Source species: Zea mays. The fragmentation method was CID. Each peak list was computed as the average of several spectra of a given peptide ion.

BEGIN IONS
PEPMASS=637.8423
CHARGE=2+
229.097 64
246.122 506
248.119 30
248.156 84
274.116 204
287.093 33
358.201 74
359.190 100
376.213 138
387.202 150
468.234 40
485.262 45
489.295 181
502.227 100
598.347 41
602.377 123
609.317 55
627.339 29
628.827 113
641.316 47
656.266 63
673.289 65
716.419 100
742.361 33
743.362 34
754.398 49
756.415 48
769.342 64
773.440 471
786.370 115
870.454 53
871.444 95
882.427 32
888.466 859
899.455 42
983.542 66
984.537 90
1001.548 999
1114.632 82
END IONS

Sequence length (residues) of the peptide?
Residues: 11.

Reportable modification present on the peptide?
Yep: carbamidomethylation on C1.

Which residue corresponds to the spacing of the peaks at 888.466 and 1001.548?
Delta = 113.082; match: leucine or isoleucine (L/I) (residue mass 113.084).

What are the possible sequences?
C(+57.02)LLDGNLLQTK
Est. probability: 0.99

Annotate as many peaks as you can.
248.156 → y2+
376.213 → y3+
489.295 → y4+
602.377 → y5+
716.419 → y6+
773.440 → y7+
888.466 → y8+
1001.548 → y9+
1114.632 → y10+
274.116 → b2+
387.202 → b3+
502.227 → b4+
673.289 → b6+
786.370 → b7+
899.455 → b8+
358.201 → y3-H2O+
359.190 → y3-NH3+
756.415 → y7-NH3+
870.454 → y8-H2O+
871.444 → y8-NH3+
983.542 → y9-H2O+
656.266 → b6-NH3+
769.342 → b7-NH3+
882.427 → b8-NH3+
246.122 → a2+
628.827 → precursor-H2O++
287.093 → internal-DGN

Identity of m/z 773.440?
The ion at m/z 773.440 is y7+, corresponding to the last 7 residues (GNLLQTK), charge 1+.